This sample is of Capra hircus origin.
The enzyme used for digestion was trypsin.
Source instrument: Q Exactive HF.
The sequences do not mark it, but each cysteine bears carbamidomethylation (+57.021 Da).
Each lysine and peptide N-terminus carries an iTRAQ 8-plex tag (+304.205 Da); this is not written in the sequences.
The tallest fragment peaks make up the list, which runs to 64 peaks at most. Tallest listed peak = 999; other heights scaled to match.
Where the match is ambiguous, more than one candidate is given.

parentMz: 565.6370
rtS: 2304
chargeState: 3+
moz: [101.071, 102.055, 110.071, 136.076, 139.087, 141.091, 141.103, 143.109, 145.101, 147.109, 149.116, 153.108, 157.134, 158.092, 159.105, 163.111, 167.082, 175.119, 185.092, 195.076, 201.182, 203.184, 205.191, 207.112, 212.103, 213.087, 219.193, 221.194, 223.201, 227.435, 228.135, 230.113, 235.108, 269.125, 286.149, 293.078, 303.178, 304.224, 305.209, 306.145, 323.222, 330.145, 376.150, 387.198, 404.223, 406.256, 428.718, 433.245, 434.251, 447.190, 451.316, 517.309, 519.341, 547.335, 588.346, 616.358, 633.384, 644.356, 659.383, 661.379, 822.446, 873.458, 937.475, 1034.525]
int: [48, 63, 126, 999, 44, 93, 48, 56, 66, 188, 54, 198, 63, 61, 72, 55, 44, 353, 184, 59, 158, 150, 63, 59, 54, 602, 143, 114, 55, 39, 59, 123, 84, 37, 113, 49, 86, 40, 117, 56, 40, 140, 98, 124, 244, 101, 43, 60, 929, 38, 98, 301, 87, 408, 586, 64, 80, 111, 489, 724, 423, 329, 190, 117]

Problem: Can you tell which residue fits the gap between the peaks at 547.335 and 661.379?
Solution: It works out to 114.044, which fits asparagine (N) (residue mass 114.043).

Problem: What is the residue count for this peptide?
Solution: 12 residues.

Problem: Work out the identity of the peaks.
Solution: y1 175.119, y2 303.178, y3 404.223, y4 517.309, y5 588.346, y6 659.383, y7 822.446, y8 937.475, y9 1034.525, b1 434.251, b2 547.335, b3 661.379, b5 873.458, y1-NH3 158.092, y2-NH3 286.149, y3-NH3 387.198, b3-NH3 644.356, a1 406.256, a2 519.341, a3 633.384, int PD-CO 185.092, int YA-CO 207.112, int NP 212.103, int PD 213.087, int LN 228.135, int TQ 230.113, int YA 235.108, int YAA 306.145, int PDY 376.150, int PDYA 447.190, Imm-Q 101.071, Imm-E 102.055, Imm-Y 136.076

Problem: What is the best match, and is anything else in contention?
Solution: ELNPDYAAITQR (near certain)

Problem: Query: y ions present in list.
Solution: y1, y2, y3, y4, y5, y6, y7, y8 and y9.